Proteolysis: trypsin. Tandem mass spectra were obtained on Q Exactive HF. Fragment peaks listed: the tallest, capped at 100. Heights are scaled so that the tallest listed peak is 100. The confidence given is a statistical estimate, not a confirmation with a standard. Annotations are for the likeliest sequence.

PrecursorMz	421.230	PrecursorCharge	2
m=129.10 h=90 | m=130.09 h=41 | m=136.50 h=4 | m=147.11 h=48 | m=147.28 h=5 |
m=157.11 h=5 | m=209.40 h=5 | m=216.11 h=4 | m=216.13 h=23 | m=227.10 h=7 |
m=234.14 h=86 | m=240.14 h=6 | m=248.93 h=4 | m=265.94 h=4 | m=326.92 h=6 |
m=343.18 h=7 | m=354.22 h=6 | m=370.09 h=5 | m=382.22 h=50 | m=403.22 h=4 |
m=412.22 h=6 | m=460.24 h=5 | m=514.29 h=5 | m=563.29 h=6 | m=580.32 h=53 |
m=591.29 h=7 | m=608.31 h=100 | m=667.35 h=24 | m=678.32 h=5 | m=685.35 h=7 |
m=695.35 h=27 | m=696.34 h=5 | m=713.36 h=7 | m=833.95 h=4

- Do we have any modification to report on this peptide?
  No, none.

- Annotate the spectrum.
  147.11: y1 +K; 234.14: y2 +S; 460.24: y4 +PE; 685.35: y7 +PGA; 343.18: y7^2; 382.22: b4; 240.14: b5^2 +P; 608.31: b6 +E; 695.35: b7 +S; 129.10: y1-H2O; 130.09: y1-NH3; 216.13: y2-H2O; 667.35: y7-H2O; 591.29: b6-NH3; 678.32: b7-NH3; 354.22: a4; 580.32: a6; 412.22: parent-H2O^2; 227.10: internal-PE

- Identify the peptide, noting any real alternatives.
  RPGAPESK
Conf.: very strong, 99%
Close rivals: none in contention

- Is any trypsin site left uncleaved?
  No site was missed.